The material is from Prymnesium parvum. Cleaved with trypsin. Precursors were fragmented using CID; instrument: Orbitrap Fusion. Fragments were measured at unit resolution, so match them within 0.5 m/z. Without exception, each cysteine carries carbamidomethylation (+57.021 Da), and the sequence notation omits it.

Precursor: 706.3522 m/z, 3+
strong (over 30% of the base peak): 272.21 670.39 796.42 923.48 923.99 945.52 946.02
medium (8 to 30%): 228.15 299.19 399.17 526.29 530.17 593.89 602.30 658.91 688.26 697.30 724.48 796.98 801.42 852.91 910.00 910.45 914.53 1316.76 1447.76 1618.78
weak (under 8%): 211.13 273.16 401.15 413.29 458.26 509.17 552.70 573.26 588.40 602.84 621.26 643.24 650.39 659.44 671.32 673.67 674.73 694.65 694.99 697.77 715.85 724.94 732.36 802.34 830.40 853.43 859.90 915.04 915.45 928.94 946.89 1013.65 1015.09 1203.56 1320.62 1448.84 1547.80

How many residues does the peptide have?
Number of residues: 20.

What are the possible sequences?
VQANLGAQNHAVIMPDADPR - 99%

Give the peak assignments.
- 272.21: y2
- 945.52: y18(2+)
- 923.48: b18(2+)
- 670.39: y6
- 796.42: y15(2+)
- 914.53: y8
- 910.00: y17(2+)
- 801.42: y7
- 602.30: b12(2+) or y11-H2O(2+)
- 1447.76: b14
- 658.91: b13(2+)
- 1316.76: b13
- 228.15: b2
- 526.29: b5
- 852.91: y16(2+)
- 299.19: b3
- 724.48: b14(2+)
- 671.32: y6 M+1
- 458.26: y4
- 1448.84: b14 M+1
- 413.29: b4
- 830.40: b16(2+)
- 211.13: b2-NH3
- 401.15: y7(2+)
- 732.36: y13(2+)
- 802.34: y7 M+1
- 573.26: y5
- 1013.65: y9

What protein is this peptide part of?
methylmalonate-semialdehyde dehydrogenase (CoA acylating) (AB1Y20_006034, A0AB34J4L3), residues 279 to 298.

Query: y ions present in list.
y2, y4, y5, y6, y7, y8, y9, y13, y15, y16, y17 and y18.